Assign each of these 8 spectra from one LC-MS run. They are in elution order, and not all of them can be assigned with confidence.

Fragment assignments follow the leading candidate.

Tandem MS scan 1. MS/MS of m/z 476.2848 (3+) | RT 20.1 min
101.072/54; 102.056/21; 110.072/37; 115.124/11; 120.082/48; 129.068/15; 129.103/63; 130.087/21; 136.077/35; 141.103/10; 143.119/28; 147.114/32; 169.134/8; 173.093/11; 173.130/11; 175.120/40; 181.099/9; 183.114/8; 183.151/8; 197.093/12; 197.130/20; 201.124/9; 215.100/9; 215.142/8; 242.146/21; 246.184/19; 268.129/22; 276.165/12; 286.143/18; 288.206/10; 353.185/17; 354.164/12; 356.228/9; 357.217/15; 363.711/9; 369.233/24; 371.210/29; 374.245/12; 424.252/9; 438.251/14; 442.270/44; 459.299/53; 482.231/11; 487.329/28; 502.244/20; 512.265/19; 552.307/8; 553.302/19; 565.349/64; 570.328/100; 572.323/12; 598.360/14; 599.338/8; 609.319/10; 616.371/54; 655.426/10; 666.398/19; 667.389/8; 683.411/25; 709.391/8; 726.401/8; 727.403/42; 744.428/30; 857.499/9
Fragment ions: 570.328 = b5, 129.103 = y1-H2O, 616.371 = y5, 101.072 = Q immonium, 442.270 = b4, 727.403 = y6-NH3, 147.114 = y1, 744.428 = y6, 487.329 = y4, 683.411 = b6, 130.087 = y1-NH3, 102.056 = E immonium, 666.398 = b6-NH3, 246.184 = y2, 553.302 = b5-NH3, 357.217 = y3-NH3, 598.360 = y5-H2O, 374.245 = y3, 115.124 = a1, 363.711 = y6-H2O^2+, 424.252 = b4-H2O, 857.499 = y7, 552.307 = b5-H2O, 599.338 = y5-NH3
ID: K[Methyl]VEAQLQELQVK
Reliability: 80%
Also possible: KVE[Methyl]AQLQELQVK 10%

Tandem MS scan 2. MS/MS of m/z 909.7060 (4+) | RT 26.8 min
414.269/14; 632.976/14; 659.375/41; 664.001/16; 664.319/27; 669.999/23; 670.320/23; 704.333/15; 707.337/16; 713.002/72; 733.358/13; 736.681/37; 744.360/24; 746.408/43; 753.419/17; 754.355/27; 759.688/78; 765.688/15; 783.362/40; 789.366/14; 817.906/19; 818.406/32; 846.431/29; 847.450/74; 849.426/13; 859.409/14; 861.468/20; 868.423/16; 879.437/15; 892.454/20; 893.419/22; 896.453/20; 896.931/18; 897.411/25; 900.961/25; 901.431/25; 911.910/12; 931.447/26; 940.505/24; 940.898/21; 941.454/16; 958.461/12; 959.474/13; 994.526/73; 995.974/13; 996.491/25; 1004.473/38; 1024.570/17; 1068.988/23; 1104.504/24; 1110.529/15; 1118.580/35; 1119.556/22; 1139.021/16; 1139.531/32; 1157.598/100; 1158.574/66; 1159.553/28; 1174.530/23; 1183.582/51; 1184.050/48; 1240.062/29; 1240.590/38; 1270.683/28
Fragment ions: 1157.598 = y11, 847.450 = y9, 994.526 = y10, 713.002 = b19^3+, 746.408 = y8, 659.375 = y7, 1004.473 = b18^2+, 736.681 = b20^3+, 818.406 = b14^2+ M+1, 1139.531 = b21-NH3^2+, 1270.683 = y12, 931.447 = b17-H2O^2+, 1104.504 = b20^2+, 669.999 = b18^3+, 1174.530 = b22-H2O^2+, 1068.988 = b19^2+, 817.906 = b14^2+, 896.931 = b16^2+, 753.419 = b7-NH3, 868.423 = b15^2+, 1139.021 = b21-H2O^2+, 765.688 = b21^3+, 789.366 = b22^3+, 414.269 = y4, 859.409 = b15-H2O^2+, 995.974 = b18-NH3^2+
ID: K[Methyl]LLNEASTTHHC[Carbamidomethyl]VETGSQEASAIYFTSGTSGLPK
Reliability: 20%
Also possible: KLLNEASTTHHC[Carbamidomethyl]VE[Methyl]TGSQEASAIYFTSGTSGLPK 10%; KLLNE[Methyl]ASTTHHC[Carbamidomethyl]VETGSQEASAIYFTSGTSGLPK 5%; something else 65%

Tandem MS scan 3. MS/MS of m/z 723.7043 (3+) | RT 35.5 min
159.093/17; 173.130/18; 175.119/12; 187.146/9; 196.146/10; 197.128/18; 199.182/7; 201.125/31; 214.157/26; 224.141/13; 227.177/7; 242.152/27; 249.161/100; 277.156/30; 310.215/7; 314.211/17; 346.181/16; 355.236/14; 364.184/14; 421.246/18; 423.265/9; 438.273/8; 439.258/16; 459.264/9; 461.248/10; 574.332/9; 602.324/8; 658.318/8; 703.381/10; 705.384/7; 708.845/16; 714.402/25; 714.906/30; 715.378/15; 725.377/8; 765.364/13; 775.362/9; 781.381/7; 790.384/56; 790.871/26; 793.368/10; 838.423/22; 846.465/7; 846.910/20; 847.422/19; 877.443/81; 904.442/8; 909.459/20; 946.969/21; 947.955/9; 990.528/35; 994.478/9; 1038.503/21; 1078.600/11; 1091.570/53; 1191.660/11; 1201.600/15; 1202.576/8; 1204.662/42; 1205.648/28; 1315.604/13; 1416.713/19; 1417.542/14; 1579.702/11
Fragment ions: -
ID: none found

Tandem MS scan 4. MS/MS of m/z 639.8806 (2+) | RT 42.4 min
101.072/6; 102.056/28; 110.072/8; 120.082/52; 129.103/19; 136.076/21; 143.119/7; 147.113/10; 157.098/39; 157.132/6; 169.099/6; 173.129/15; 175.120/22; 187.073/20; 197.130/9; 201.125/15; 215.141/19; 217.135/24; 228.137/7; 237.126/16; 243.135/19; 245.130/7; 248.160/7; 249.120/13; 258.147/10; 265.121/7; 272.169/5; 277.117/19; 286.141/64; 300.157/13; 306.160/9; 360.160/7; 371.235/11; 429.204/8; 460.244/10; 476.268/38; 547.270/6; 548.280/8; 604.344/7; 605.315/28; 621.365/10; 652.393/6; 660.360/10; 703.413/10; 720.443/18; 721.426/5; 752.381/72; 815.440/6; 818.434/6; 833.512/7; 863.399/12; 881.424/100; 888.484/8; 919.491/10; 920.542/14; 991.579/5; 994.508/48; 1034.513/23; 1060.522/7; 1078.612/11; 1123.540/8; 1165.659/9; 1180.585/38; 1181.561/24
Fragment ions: 175.120 = y1, 136.076 = Y immonium, 720.443 = y6, 173.129 = a2, 201.125 = b2, 920.542 = y8, 1078.612 = y10, 621.365 = y5, 703.413 = y6-NH3, 1165.659 = y11, 604.344 = y5-NH3, 833.512 = y7, 991.579 = y9
ID: ISSASIVYIGLR
Reliability: 90%
Monoisotopic mass: 1277.7343 Da
Precursor mass error: +9.6 ppm
Specificity: one end was not made by the enzyme

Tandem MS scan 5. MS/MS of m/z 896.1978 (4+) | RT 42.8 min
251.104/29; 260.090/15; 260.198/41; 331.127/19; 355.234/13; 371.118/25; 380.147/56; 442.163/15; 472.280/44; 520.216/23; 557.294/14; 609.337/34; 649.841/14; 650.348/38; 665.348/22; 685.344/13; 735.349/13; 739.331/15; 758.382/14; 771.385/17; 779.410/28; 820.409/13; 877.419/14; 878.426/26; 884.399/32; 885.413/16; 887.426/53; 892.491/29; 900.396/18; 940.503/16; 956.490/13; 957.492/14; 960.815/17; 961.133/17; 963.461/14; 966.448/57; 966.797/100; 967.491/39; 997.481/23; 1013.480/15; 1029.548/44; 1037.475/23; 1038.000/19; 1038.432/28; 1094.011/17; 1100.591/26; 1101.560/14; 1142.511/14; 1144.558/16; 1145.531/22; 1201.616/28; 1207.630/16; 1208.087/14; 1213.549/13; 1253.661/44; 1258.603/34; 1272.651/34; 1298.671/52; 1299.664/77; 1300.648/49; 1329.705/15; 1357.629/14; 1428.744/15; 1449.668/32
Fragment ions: 472.280 = y4, 260.198 = y2, 1258.603 = y10, 609.337 = y5, 884.399 = y7, 997.481 = y8, 1037.475 = y17^2+, 1094.011 = y18^2+, 1144.558 = y9, 557.294 = b5, 355.234 = b3, 685.344 = b7
ID: LLQDSGAPDGTLNIIH[Carbamidomethyl]GQHEAVNFIC[Carbamidomethyl]DHPDIK
Reliability: 15%
Also possible: LLQDSGAPDGTLNIIHGQH[Carbamidomethyl]EAVNFIC[Carbamidomethyl]DHPDIK 15%; something else 70%

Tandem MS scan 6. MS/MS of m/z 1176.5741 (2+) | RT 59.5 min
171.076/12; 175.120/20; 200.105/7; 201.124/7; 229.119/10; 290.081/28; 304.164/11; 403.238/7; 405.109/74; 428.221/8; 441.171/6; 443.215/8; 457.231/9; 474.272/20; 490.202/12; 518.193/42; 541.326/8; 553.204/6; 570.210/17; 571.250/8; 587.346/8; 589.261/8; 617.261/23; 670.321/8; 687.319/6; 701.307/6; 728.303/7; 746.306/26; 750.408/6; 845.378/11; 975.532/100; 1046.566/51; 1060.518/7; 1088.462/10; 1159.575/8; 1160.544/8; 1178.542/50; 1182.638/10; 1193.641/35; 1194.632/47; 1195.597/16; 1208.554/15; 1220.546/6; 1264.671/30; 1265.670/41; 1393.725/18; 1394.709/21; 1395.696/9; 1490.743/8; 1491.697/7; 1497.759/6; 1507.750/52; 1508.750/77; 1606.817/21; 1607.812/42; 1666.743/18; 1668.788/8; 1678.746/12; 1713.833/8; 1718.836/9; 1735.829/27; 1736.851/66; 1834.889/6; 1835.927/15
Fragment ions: 975.532 = y8, 1508.750 = y13 M+1, 405.109 = b3, 1507.750 = y13, 1046.566 = y9, 518.193 = b4, 1265.670 = y11 M+1, 1193.641 = y10, 1264.671 = y11, 290.081 = b2, 746.306 = b6, 617.261 = b5, 1606.817 = y14, 175.120 = y1, 474.272 = y4, 1393.725 = y12, 845.378 = b7, 304.164 = y2, 1088.462 = b9, 229.119 = int(DL), 1718.836 = y15-NH3, 457.231 = int(DLVE), 1490.743 = y13-NH3, 587.346 = y5, 728.303 = b6-H2O, 201.124 = int(DL-CO), 750.408 = y6
ID: [Carbamyl]-DMDLVEVNEAFAPQYLAVER
Reliability: 85%
Also possible: something else 15%
Monoisotopic mass: 2351.1104 Da
Precursor mass error: +9.9 ppm

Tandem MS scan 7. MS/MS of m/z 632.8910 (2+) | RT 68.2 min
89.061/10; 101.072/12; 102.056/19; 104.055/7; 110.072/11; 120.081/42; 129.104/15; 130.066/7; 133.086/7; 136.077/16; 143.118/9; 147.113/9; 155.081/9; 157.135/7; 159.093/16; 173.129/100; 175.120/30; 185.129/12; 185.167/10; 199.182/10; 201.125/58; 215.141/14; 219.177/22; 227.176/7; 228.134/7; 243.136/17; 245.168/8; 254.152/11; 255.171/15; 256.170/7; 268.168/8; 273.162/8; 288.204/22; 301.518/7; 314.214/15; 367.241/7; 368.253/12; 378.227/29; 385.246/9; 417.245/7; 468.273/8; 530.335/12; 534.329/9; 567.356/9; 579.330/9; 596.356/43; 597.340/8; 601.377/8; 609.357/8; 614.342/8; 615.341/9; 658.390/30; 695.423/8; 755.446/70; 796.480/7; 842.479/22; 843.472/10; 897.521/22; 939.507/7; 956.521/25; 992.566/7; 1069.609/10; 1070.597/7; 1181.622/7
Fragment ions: 596.356 = y5, 175.120 = y1, 288.204 = y2, 897.521 = y8, 255.171 = b2, 368.253 = b3, 579.330 = y5-NH3, 695.423 = y6, 796.480 = y7, 227.176 = a2
ID: [Formyl]-ILITTVPPNLR
Reliability: 85%
Also possible: something else 15%
Monoisotopic mass: 1263.7551 Da
Precursor mass error: +9.8 ppm

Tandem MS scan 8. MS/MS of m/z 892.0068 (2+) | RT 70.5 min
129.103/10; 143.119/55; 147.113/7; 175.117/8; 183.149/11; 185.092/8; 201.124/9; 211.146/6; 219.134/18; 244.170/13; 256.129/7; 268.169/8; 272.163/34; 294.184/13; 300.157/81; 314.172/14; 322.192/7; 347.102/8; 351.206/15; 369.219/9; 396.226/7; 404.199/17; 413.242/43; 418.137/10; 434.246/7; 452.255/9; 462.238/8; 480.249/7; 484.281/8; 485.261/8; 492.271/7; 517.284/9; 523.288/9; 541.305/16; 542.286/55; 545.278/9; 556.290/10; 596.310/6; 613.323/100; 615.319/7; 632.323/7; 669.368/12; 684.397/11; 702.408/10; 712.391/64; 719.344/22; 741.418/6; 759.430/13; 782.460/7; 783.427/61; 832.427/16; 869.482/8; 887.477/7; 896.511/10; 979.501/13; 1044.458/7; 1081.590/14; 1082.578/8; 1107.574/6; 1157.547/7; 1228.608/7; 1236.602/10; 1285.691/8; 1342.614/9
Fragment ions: 613.323 = b5, 300.157 = b2, 712.391 = b6, 783.427 = b7, 542.286 = b4, 143.119 = a1, 413.242 = b3, 272.163 = a2, 219.134 = y2, 314.172 = int(IEA), 1081.590 = b10, 759.430 = y8, 684.397 = y7-H2O, 183.149 = int(PL-CO), 702.408 = y7, 896.511 = b8, 201.124 = y2-H2O, 869.482 = y9-H2O, 484.281 = int(PLTTA), 268.169 = int(GPL), 887.477 = y9, 396.226 = int(IQGP), 492.271 = y5, 741.418 = y8-H2O, 211.146 = int(PL)
ID: [Carbamidomethyl]-IEIEAVAIQGPLTTASL
Reliability: 75%
Also possible: something else 25%

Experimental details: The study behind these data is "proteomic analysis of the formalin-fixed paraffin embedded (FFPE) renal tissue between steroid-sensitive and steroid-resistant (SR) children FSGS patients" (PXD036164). Sample organism: Homo sapiens. Proteins were digested with trypsin. Mass spectrometer: Q Exactive HF. Fragmentation method: HCD.